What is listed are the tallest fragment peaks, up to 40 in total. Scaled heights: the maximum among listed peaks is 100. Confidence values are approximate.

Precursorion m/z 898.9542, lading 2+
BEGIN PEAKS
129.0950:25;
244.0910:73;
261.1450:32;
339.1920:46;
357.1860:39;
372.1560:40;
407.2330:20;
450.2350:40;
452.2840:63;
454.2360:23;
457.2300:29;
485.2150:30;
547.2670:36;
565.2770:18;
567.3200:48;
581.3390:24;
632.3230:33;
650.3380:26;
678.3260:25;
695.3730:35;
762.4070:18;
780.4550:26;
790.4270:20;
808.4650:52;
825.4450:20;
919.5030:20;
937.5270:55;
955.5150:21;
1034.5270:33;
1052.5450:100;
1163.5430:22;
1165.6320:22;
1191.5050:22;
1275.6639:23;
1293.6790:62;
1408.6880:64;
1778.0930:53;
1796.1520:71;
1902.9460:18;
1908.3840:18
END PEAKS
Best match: [Gln->pyro-Glu]-QVKIDQIEDLQDQLE (prob. 99%)
Formula: C77H125N19O30
Theoretical neutral mass: 1795.8840 Da
Explained intensity: 60%
Backbone bonds with an ion: 12 of 14
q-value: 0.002
Source protein: Charged multivesicular body protein 5 (CHMP5, Q9NZZ3)
Location: 122-136
Species: Homo sapiens
Stretches of unproven order: Q1-K3
Matched peaks:
mz,ion
261.15,y2
339.19,b3
452.28,b4
567.32,b5
695.37,b6
808.47,b7
937.53,b8
1052.55,b9
1165.63,b10
1293.68,b11
1408.69,b12
825.45,b14²⁺
678.33,b6-NH3
790.43,b7-H2O
919.50,b8-H2O
1034.53,b9-H2O
1275.66,b11-H2O
244.09,int. DQ
357.19,int. IDQ
372.16,int. QDQ

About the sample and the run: Sample species: Homo sapiens. Recorded for this sample: run type: fraction series; strain: IHW09063; material: HLA-homozygous B lymphoblastoid cells; medium: RPMI with 15% fetal bovine serum and sodium pyruvate; extract: HLA-DQ-bound peptides (SPVL3 antibody affinity eluate); fraction: RP-HPLC fraction 24. Digestion: none; peptides measured without protease treatment. Measurements were performed with TripleTOF 5600 as the instrument.